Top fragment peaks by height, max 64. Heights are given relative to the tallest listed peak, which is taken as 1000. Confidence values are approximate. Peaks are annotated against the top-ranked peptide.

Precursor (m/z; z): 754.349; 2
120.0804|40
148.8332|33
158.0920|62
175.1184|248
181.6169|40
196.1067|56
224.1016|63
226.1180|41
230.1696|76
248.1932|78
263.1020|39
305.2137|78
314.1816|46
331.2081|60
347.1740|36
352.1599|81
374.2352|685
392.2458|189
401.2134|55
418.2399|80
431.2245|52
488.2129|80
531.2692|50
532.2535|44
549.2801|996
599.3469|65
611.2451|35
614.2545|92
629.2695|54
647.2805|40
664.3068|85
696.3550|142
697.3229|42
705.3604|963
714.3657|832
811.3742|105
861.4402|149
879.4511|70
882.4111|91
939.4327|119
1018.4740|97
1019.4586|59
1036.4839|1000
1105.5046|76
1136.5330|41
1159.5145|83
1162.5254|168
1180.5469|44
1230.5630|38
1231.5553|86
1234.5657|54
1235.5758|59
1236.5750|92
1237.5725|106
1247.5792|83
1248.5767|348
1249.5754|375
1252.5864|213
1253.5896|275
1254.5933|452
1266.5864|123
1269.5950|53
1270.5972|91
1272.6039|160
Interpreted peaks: [(175.1184, "y(1)+"), (331.2081, "y(3)+"), (418.2399, "y(4)+"), (549.2801, "y(5)+"), (664.3068, "y(6)+"), (811.3742, "y(7)+"), (882.4111, "y(8)+"), (939.4327, "y(9)+"), (1036.4839, "y(10)+"), (697.3229, "b(4)+"), (158.0920, "y(1)-NH3+"), (314.1816, "y(3)-NH3+"), (401.2134, "y(4)-NH3+"), (531.2692, "y(5)-H2O+"), (532.2535, "y(5)-NH3+"), (647.2805, "y(6)-NH3+"), (1018.4740, "y(10)-H2O+"), (1019.4586, "y(10)-NH3+"), (599.3469, "b(4)-H3PO4+"), (861.4402, "b(6)-H3PO4+"), (1136.5330, "b(9)-H3PO4+"), (705.3604, "precursor-H3PO4++"), (226.1180, "internal PGA"), (263.1020, "internal FD"), (488.2129, "internal PGAFD"), (120.0804, "immonium F"), (305.2137, "tag ion")]
Match: (tmtpro)-S(ph)PGAFDMSGVR, secure
Elemental formula: C55[13C]7H100N15[15N]2O22PS | Calculated monoisotopic mass: 1506.6863 Da | Matched intensity: 46% | Bond coverage: 9 of 10

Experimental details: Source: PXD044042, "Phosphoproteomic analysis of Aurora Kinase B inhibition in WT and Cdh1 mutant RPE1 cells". The biological source of the sample is Homo sapiens. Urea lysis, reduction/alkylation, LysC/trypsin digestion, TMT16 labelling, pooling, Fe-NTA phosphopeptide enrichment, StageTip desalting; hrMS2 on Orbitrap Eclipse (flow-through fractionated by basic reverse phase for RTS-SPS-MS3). Recorded for this sample: strain: RPE1; material: cells; tmt mix: wild type and Cdh1 mutant, barasertib and untreated. Proteins were cut into peptides with trypsin. The fragmentation method was HCD, and the measurements were made on Orbitrap Eclipse.